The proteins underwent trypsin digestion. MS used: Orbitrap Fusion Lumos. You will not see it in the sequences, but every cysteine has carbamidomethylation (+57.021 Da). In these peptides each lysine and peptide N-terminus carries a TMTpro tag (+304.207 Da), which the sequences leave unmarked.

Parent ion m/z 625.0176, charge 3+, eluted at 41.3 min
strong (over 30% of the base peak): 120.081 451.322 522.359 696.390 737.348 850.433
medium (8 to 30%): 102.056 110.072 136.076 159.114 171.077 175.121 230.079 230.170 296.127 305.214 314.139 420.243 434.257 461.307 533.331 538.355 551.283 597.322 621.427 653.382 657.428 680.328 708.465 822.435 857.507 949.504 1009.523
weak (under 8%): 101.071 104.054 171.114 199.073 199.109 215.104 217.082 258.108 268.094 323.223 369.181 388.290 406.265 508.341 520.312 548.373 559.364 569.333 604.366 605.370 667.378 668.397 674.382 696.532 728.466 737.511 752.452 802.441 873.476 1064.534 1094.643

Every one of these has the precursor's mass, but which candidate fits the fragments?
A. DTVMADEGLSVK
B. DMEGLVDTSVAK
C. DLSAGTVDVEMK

B

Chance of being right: 0.99
Peak assignments: 737.348 = b4 | 522.359 = y2 | 850.433 = b5 | 451.322 = y1 | 822.435 = a5 | 420.243 = b1 | 305.214 = cleaved tag | 680.328 = b3 | 949.504 = b6 | 621.427 = y3 | 551.283 = b2 | 102.056 = imm. E | 708.465 = y4 | 1064.534 = b7 | 215.104 = internal-VD | 171.114 = internal-GL | 104.054 = imm. M | 199.073 = internal-DT-H2O | 217.082 = internal-DT